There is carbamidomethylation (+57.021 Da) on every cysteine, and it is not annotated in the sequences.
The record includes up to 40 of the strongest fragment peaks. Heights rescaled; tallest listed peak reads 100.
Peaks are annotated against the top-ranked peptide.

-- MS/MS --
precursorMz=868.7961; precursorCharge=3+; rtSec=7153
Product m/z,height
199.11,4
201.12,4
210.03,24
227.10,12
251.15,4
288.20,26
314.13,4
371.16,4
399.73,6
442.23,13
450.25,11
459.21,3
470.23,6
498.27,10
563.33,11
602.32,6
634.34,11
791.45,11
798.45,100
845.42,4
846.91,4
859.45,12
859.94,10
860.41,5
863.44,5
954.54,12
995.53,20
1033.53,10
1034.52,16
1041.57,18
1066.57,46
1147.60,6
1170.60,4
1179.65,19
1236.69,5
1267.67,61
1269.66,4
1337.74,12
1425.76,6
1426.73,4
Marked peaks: 288.20 y2+ +IR, 602.32 y5+ +QAD, 798.45 y7+ +PV, 399.73 y7++, 954.54 y9+ +GV, 1041.57 y10+ +S, 1170.60 y11+ +E, 1267.67 y12+ +P, 634.34 y12++, 1425.76 y14+ +GT, 450.25 b4+, 563.33 b5+ +I, 791.45 b7+ +LD, 995.53 b9+ +GF, 498.27 b9++, 1066.57 b10+ +A, 1179.65 b11+ +I, 1236.69 b12+ +G, 1337.74 b13+ +T, 845.42 b17-H2O++, 199.11 int. TP, 227.10 int. PE, 314.13 int. PES, 371.16 int. PESG, 470.23 int. PESGV
ID: AQIHILDGFAIGTPESGVPVQADIR (confidence 0.99)
Elemental formula: C116H186N32O36
Precursor error: -1.6 ppm
Backbone bonds with an ion: 14 of 24
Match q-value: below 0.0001
Observed mass: 2603.366 Da

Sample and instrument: The digest was prepared with trypsin. The mass spectrometer used for acquisition was Q Exactive.